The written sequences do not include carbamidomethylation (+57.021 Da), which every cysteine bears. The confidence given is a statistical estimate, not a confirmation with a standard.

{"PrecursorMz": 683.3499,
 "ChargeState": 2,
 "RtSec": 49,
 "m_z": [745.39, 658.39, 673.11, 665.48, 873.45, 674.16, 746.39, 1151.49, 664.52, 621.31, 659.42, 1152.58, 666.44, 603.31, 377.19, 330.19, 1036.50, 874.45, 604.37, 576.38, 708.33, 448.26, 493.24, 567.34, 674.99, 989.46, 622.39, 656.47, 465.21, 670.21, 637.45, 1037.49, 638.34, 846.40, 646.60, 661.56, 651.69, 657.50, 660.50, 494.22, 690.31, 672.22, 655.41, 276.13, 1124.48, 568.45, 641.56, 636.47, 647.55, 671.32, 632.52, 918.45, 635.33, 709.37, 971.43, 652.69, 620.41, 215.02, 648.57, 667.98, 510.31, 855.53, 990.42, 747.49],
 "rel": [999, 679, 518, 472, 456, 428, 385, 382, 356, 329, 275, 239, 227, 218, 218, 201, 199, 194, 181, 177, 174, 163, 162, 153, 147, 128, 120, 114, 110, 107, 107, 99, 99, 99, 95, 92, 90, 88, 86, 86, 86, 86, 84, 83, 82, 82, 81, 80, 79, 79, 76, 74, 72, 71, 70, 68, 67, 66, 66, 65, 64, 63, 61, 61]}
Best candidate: TLDYQSPLATTR
How sure: 99%
Alternatives: none
Share of listed intensity explained: 58%; Measured neutral mass: 1364.685 Da; Order taken from the database: T1-L2, P7-L8, T11-R12
Peak assignments:
ion	m/z
y7	745.39
y6	658.39
y8	873.45
y7 13C	746.39
y10	1151.49
b5	621.31
y6 13C	659.42
y10 13C	1152.58
b5-H2O	603.31
y3	377.19
b3	330.19
y9	1036.50
y8 13C	874.45
y10(2+)	576.38
b6	708.33
y4	448.26
b4	493.24
b9	989.46
b5 13C	622.39
a4	465.21
y9 13C	1037.49
b6-H2O	690.31
y2	276.13
b8	918.45
b6 13C	709.37
b9-H2O	971.43
b2	215.02
y8-H2O	855.53
b9 13C	990.42

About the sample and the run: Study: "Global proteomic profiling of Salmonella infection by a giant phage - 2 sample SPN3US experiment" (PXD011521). The sample was digested using trypsin. The mass spectrometer was LTQ Orbitrap Velos. Fragment masses are of low resolution, good to about 0.5 m/z.